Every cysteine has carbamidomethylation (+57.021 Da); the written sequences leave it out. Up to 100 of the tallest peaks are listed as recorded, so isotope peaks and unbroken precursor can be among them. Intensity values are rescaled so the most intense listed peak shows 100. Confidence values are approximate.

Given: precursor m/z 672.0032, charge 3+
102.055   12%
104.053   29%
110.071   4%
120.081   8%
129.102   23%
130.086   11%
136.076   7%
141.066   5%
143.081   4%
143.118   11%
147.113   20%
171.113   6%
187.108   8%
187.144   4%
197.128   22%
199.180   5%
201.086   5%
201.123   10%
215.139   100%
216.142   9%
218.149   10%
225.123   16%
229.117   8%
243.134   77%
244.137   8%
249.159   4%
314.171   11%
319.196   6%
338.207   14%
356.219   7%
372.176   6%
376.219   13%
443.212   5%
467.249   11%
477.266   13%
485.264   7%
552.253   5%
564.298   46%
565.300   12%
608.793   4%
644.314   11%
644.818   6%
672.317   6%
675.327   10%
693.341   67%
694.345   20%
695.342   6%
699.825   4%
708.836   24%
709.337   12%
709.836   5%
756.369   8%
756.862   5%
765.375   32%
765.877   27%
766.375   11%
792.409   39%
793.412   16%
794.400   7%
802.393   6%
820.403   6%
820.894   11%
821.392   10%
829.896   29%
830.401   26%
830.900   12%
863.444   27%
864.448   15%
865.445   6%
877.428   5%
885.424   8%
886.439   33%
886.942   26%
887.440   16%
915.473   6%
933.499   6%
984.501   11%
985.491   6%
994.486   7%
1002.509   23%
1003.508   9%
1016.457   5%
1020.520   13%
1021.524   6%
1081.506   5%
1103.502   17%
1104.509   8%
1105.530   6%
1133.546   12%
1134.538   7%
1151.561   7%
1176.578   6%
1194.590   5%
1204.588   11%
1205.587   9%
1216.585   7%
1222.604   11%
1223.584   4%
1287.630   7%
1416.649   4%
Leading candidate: unidentified

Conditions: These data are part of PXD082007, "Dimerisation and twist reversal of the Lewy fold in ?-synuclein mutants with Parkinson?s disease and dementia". Sample species: Homo sapiens. The sample: material: brain; extract: sarkosyl-insoluble fraction; clinical group: Parkinson's disease; method: label-free LC-MS/MS, Q Exactive Plus. enzyme=trypsin. Ions fragmented via HCD.